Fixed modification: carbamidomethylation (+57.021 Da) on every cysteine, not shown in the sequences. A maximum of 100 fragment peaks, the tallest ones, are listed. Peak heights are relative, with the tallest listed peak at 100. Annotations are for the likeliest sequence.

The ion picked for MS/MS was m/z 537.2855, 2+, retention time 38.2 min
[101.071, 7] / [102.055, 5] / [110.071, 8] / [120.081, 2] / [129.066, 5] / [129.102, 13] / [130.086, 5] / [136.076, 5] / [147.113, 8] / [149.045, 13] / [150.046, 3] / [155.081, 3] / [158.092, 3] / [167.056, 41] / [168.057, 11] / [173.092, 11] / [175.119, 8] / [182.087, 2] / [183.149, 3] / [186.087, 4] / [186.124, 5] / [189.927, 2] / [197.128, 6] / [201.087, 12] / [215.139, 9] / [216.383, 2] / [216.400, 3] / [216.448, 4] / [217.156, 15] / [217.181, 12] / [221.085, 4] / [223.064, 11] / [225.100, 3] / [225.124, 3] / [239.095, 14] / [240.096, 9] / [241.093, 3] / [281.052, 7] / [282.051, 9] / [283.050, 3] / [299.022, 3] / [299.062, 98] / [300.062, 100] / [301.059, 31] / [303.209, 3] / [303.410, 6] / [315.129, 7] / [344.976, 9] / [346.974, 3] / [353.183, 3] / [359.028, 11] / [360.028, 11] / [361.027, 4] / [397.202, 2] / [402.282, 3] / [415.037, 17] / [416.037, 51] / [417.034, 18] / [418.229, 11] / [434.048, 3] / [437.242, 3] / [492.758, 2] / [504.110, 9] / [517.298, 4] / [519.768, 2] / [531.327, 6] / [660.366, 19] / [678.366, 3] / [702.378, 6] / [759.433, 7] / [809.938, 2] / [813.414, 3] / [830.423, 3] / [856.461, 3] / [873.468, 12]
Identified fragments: y5 (660.366), b2 (201.087), y7 (873.468), a2 (173.092), y1 (175.119), b3 (315.129), y6 (759.433), y4 (531.327), immonium E (102.055), y7-NH3 (856.461), y2 (303.209), y7++ (437.242), y1-NH3 (158.092), y3 (402.282), y8-H2O++ (492.758)
Rank 1: AENVEEVKR
P(correct): 90%
Mods: none
Calculated mass: 1072.5513 Da
Matched intensity: 14%
Bonds covered: 7 of 8
Species: Homo sapiens
Measured neutral mass: 1072.556 Da
Peptide ends: one end was not made by the enzyme
Order not fixed by the main ion series: A1-E2

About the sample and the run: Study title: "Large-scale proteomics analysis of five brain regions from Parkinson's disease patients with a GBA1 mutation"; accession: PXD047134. Sampled organism(s): Homo sapiens. Conditions of this sample: material: brain tissue; clinical group: idiopathic Parkinson's disease. Proteolysis: trypsin. Spectra from Q Exactive HF, fragmentation method HCD.